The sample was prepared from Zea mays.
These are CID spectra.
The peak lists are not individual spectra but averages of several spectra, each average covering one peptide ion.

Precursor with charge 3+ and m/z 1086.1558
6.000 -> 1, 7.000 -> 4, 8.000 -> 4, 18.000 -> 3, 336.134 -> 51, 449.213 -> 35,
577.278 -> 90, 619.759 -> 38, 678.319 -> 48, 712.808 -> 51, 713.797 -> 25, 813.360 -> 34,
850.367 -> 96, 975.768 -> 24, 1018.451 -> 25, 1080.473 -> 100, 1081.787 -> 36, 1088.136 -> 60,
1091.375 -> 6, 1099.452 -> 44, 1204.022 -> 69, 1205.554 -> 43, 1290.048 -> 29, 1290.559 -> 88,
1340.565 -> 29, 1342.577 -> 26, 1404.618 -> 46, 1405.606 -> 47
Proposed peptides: {"GFMIQTGDPLGDGTGGQSIWGTEFEDEFHK": "90%"}
PTMs: none | Formula: C144H206N36O49S | Theoretical neutral mass: 3255.4455 Da | Matched intensity: 59% | Bonds covered: 8 of 29
Peak annotations: y8 = 1080.47; b8 = 850.37; b5 = 577.28; y22²⁺ = 1204.02; y11²⁺ = 712.81; b3 = 336.13; b6 = 678.32; y26²⁺ = 1404.62; y10²⁺ = 619.76; b4 = 449.21; y24²⁺ = 1290.05; y25²⁺ = 1340.57